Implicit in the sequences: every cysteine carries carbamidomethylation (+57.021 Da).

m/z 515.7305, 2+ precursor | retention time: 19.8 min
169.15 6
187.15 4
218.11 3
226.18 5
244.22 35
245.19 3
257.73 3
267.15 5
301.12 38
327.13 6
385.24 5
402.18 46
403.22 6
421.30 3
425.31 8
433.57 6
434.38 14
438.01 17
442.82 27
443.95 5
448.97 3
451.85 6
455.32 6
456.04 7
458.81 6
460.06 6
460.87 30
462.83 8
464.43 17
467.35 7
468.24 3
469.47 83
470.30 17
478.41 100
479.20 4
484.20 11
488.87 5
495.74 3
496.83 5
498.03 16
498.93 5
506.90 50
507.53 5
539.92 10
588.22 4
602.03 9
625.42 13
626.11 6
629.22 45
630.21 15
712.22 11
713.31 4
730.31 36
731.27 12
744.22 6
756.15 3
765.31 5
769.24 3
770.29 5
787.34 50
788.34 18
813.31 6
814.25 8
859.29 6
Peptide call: NGDRGETGPAG
Probability: 0.99
Next best: -
Precursor error: -1.1 ppm
Explained intensity: 56%
Backbone bonds with an ion: 7 of 10
Taxon: Mus musculus
Stretches of unproven order: N1-G2, D3-R4, G5-E6
Fragment assignments:
169.15 6 unknown
187.15 4 unknown
218.11 3 unknown
226.18 5 y3-H2O
244.22 35 y3
245.19 3 unknown
257.73 3 unknown
267.15 5 unknown
301.12 38 y4
327.13 6 unknown
385.24 5 unknown
402.18 46 y5
403.22 6 y5 iso1
421.30 3 unknown
425.31 8 b4-H2O
433.57 6 unknown
434.38 14 unknown
438.01 17 unknown
442.82 27 b9^2
443.95 5 unknown
448.97 3 unknown
451.85 6 unknown
455.32 6 unknown
456.04 7 unknown
458.81 6 unknown
460.06 6 unknown
460.87 30 unknown
462.83 8 unknown
464.43 17 unknown
467.35 7 unknown
468.24 3 unknown
469.47 83 unknown
470.30 17 unknown
478.41 100 b10^2
479.20 4 unknown
484.20 11 unknown
488.87 5 unknown
495.74 3 unknown
496.83 5 unknown
498.03 16 unknown
498.93 5 unknown
506.90 50 prec-H2O^2
507.53 5 unknown
539.92 10 unknown
588.22 4 y7
602.03 9 unknown
625.42 13 unknown
626.11 6 unknown
629.22 45 b6
630.21 15 b6 iso1
712.22 11 b7-H2O
713.31 4 unknown
730.31 36 b7
731.27 12 b7 iso1
744.22 6 unknown
756.15 3 unknown
765.31 5 unknown
769.24 3 b8-H2O
770.29 5 b8-NH3
787.34 50 b8
788.34 18 b8 iso1
813.31 6 unknown
814.25 8 unknown
859.29 6 y9

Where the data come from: Origin (species): Mus musculus. Experimental condition: treatment: pulsed SILAC heavy lysine diet. enzyme=trypsin. Spectra were acquired by CID fragmentation. MS2 resolution: low (0.5 m/z tolerance).